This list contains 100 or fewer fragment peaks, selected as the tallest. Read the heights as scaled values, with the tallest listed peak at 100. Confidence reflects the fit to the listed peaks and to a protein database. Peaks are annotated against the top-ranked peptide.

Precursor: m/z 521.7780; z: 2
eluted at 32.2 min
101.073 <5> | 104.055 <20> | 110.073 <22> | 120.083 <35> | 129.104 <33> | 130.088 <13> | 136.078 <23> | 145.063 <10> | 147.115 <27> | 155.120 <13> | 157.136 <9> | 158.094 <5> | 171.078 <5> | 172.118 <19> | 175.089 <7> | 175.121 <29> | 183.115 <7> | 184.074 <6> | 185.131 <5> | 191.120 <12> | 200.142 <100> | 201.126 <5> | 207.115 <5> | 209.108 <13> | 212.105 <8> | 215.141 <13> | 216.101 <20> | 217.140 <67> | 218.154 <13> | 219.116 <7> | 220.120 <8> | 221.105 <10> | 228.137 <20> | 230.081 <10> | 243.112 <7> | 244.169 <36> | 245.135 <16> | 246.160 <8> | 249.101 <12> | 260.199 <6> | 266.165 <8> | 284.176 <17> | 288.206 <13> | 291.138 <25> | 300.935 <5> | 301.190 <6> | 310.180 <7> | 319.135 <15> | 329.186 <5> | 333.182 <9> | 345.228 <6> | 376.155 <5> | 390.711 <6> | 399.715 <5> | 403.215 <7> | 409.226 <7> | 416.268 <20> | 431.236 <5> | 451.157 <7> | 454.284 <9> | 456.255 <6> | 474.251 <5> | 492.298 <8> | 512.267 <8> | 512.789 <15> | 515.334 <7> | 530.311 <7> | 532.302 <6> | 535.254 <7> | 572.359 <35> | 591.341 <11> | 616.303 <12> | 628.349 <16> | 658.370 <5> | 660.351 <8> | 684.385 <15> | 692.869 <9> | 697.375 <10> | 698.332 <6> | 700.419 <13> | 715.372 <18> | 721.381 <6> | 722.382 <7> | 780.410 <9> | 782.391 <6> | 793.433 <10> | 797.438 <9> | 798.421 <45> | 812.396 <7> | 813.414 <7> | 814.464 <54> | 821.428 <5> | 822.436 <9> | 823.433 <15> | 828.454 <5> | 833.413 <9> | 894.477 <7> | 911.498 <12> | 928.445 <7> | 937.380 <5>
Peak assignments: 147.12: y1, 284.18: y2, 454.28: y4, 697.38: y6, 798.42: y7, 399.72: y7 2+, 911.50: y8, 456.26: y8 2+, 245.14: b2, 129.10: y1-H2O, 130.09: y1-NH3, 266.17: y2-H2O, 780.41: y7-H2O, 390.71: y7-H2O 2+, 894.48: y8-NH3, 217.14: a2, 329.19: internal-LTN, 104.06: M immonium, 110.07: H immonium
Suggested sequence: MLTNEGIHK [0.99]
Mods: none
Molecular formula: C44H75N13O14S
Error: +13.2 ppm
Intensity explained: 25%
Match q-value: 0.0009
Peptide ends: one end was not made by the enzyme

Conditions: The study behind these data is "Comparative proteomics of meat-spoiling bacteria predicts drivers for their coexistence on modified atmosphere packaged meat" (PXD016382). Enzyme used for proteolysis: trypsin. Instrument: Q Exactive HF-X, HCD.